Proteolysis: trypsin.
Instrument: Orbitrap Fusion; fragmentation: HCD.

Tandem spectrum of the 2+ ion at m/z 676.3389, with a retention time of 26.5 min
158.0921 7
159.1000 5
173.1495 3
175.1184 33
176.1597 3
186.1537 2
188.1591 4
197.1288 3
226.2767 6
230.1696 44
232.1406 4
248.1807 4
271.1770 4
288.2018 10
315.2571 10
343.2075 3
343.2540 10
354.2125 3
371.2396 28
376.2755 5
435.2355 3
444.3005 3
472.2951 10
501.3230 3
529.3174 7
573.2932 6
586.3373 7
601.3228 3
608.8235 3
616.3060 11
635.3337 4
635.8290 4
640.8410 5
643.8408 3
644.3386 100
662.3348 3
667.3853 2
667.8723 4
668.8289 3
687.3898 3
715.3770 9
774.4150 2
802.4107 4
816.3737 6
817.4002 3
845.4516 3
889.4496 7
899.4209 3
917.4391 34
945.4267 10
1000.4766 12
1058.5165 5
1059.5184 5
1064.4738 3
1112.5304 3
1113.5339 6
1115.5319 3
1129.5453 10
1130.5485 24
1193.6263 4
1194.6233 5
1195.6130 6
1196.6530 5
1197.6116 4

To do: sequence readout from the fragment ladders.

The precursor, m/z 676.3389 with charge state 2+, has neutral mass 1350.663 Da.

From a start of water plus a proton (19.018), the y ions read from the C-terminal end:
y1 175.1184: +156.1006 = R
y2 288.2018: +113.0834 = L/I
y3 435.2355: +147.0337 = M(+15.99)
Difference between MH+ and the last y ion: 916.44 = an open gap

The b series is read from the N-terminus and starts from a proton (1.007):
b1 343.2540: +342.2467 = L/I with the terminal +229.16
b2 472.2951: +129.0411 = E
b3 586.3373: +114.0422 = N
b4 715.3770: +129.0397 = E
b5 802.4107: +87.0337 = S
b6 917.4391: +115.0284 = D
b7 1064.4738: +147.0347 = M(+15.99)
Remainder from the last b ion to MH+ minus water: 269.19 = a gap that may be L/I + R (this step gives no order)

matched_peptide = (tmt)-IENESDM(ox)IR; calculated_mass = 1350.665 Da. The ladders do not distinguish L from I.

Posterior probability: 0.99
Annotation: 158.09 [y1-NH3], 175.12 [y1], 230.17 [tag ion], 271.18 [y2-NH3], 288.20 [y2], 315.26 [a1], 343.25 [b1], 371.24 [y3-CH4SO], 435.24 [y3], 444.30 [a2], 472.30 [b2], 573.29 [y5-CH4SO], 586.34 [b3], 644.34 [p-CH4SO²⁺], 687.39 [a4], 715.38 [b4], 774.42 [a5], 802.41 [b5], 899.42 [b6-H2O], 917.44 [b6], 945.43 [y8-CH4SO], 1000.48 [b7-CH4SO], 1064.47 [b7]